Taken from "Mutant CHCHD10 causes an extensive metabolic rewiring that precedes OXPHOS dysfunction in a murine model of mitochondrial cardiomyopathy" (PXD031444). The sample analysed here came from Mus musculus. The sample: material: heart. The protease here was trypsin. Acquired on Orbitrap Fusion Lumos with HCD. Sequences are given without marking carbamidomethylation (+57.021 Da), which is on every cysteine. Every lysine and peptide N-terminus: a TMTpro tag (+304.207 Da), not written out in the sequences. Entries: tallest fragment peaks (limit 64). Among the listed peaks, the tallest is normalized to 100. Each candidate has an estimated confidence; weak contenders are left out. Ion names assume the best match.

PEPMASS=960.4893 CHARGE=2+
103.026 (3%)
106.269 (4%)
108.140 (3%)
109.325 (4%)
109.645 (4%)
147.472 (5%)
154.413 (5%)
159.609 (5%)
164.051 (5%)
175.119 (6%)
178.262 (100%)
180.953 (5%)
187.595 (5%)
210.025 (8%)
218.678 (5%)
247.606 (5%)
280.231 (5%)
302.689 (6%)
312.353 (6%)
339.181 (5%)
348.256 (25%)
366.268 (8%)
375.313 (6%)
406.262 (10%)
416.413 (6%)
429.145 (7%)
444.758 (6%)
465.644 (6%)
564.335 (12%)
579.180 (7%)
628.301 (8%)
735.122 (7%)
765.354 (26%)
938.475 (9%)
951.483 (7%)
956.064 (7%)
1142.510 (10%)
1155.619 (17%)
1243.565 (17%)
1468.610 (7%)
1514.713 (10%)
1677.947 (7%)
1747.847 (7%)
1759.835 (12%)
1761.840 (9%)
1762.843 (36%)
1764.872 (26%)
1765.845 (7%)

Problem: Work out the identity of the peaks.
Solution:
175.119	y1 +R
628.301	y5
765.354	y6 +H
1142.510	y9 +TFE
1243.565	y10 +T
1514.713	y13 +GTI
406.262	b1 +T
564.335	b3 +GT
1155.619	b8
951.483	precursor-H2O++

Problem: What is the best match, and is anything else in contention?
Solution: TGTITTFEHAHNMR [99%]

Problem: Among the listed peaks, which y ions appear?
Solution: y1, y5, y6, y9, y10 and y13.

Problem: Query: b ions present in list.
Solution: b1, b3 and b8.

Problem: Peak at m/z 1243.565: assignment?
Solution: Assignment for m/z 1243.565: y10, i.e. the last 10 residues (TTFEHAHNMR), charge 1+.